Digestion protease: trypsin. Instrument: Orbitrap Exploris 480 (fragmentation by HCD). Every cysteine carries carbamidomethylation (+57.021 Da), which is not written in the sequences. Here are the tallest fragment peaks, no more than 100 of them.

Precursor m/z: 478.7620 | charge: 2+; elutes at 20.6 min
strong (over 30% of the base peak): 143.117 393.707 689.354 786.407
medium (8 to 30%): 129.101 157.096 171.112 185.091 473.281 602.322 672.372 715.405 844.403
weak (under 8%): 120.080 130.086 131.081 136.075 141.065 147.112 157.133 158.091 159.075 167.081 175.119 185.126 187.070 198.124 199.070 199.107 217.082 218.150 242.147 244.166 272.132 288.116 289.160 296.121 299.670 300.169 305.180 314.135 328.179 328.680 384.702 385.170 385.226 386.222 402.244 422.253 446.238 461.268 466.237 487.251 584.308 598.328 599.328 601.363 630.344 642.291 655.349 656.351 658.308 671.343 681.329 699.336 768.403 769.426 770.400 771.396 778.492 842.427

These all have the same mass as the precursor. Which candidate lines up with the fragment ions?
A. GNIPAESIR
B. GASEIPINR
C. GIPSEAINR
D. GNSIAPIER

Chosen: C (GIPSEAINR). Count the b and y ions that match: 2 for A, 3 for B, 9 for C and 1 for D.

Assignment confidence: near certain, 99%
Peak identities: 143.117 (a2), 157.096 (internal PS-CO), 157.133 (internal AI-CO), 158.091 (y1-NH3), 167.081 (internal PS-H2O), 171.112 (b2), 175.119 (y1), 185.091 (internal PS), 185.126 (internal AI), 199.070 (internal SE-H2O), 217.082 (internal SE), 272.132 (y2-NH3), 288.116 (internal SEA), 289.160 (y2), 296.121 (internal PSE-H2O), 314.135 (internal PSE), 384.702 (y7-H2O 2+), 385.170 (internal PSEA), 393.707 (y7 2+), 402.244 (y3), 473.281 (y4), 584.308 (y5-H2O), 602.322 (y5), 671.343 (y6-H2O), 689.354 (y6), 768.403 (y7-H2O), 786.407 (y7)